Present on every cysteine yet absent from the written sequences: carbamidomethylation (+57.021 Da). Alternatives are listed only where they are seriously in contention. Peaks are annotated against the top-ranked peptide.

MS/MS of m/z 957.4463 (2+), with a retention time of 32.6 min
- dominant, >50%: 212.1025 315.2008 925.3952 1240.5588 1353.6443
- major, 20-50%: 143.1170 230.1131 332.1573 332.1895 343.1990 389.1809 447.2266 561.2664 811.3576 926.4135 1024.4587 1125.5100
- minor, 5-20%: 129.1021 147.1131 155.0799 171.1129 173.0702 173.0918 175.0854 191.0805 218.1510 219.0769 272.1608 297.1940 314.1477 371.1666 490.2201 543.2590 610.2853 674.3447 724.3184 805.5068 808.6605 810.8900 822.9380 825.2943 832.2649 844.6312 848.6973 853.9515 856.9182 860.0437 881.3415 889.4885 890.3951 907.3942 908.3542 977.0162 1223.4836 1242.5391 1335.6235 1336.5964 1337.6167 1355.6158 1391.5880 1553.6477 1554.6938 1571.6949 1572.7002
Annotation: y1 +K (147.1131); y2 +A (218.1510); y3 +N (332.1895); y4 +D (447.2266); y5 +Y (610.2853); y6 +N (724.3184); y7 +S (811.3576); y8 +N (925.3952); y9 +V (1024.4587); y10 +T (1125.5100); y11 +D (1240.5588); y12 +L (1353.6443); y13 +W[Dioxidation] (1571.6949); b2 +AT (173.0918); b3 +G (230.1131); b4 +L (343.1990); b5 +W[Dioxidation] (561.2664); b6 +L (674.3447); y1-H2O (129.1021); y8-H2O (907.3942); y12-H2O (1335.6235); y12-NH3 (1336.5964); y13-NH3 (1554.6938); b2-H2O (155.0799); b3-H2O (212.1025); b5-H2O (543.2590); a4 (315.2008); int. GL-CO (143.1170); int. GL (171.1129); int. TGL (272.1608); int. LW[Dioxidation] (332.1573); int. GLW[Dioxidation] (389.1809); y13 isotope (1572.7002)
Leading candidate: ATGLW[Dioxidation]LDTVNSNYDNAK [0.90]
Modified residues: dioxidation on W5; Calculated mass: 1912.8803 Da; Precursor mass error: -1.2 ppm; Share of listed intensity explained: 76%; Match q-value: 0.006; Protein match: tRNA nuclease WapA (wapA, Q07833); Organism: Bacillus subtilis

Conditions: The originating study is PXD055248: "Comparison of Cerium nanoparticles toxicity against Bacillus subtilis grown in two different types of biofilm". The sample material stems from Bacillus subtilis. Recorded for this sample: strain: NCIB3610. The protease used was trypsin. MS/MS acquired on Q Exactive.